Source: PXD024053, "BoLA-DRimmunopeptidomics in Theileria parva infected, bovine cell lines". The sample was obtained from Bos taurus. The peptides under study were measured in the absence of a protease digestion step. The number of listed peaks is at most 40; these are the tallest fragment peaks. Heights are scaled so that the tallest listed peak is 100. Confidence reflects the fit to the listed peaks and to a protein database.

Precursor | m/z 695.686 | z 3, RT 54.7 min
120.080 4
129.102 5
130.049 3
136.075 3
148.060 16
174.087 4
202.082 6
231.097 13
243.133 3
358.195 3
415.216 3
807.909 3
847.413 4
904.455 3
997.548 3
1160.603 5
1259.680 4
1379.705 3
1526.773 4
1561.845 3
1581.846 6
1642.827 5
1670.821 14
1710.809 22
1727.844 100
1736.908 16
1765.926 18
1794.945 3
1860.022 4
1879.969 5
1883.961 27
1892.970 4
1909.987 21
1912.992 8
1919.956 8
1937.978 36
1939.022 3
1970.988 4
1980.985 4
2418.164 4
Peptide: NSFDSKFVYQQRGLGPIE, probability 99%
PTMs: none; Monoisotopic mass: 2084.0327 Da; Explained intensity: 72%; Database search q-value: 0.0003; Source protein: Peptidyl-glycine alpha-amidating monooxygenase (PAM, P10731); Protein positions: 538-555; Precursor neutral mass: 2084.036 Da
Matched peaks: {"b_15+": 1727.844, "b_17+": 1937.978, "y_16+": 1883.961, "b_15-NH3+": 1710.809, "a_17+": 1909.987, "y_1+": 148.060, "b_14+": 1670.821, "b_17-H2O+": 1919.956, "b_2+": 202.082, "y_10+": 1160.603, "a_14+": 1642.827, "a_2+": 174.087, "y_11+": 1259.680, "y_17+": 1970.988, "immonium F": 120.080, "immonium Y": 136.075, "y_4+": 415.216, "y_1-H2O+": 130.049, "y_2-H2O+": 243.133, "y_3+": 358.195, "y_9+": 997.548}